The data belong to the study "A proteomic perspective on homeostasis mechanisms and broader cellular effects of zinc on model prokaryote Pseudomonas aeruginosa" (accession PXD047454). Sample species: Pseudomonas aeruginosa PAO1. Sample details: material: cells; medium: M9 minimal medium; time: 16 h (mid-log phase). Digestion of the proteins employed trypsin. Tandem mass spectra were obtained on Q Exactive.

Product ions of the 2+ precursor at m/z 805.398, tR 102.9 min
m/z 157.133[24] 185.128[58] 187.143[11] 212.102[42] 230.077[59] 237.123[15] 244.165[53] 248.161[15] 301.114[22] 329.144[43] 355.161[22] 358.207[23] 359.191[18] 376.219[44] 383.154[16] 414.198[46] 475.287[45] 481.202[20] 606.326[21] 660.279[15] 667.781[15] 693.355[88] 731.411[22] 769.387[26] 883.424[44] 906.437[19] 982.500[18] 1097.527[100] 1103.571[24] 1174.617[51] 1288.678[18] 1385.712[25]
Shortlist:
#1 LANDVDVNYMVQTK | 0.99
Mods: none | Calculated monoisotopic mass: 1608.7818 Da | Intensity explained: 57% | Backbone bonds with an ion: 10 of 13
Fragment assignments:
248.161,y2
376.219,y3
475.287,y4
606.326,y5
769.387,y6
883.424,y7
982.500,y8
1097.527,y9
185.128,b2
414.198,b4
358.207,y3-H2O
359.191,y3-NH3
157.133,a2
230.077,int(ND)
301.114,int(AND)
329.144,int(NDV)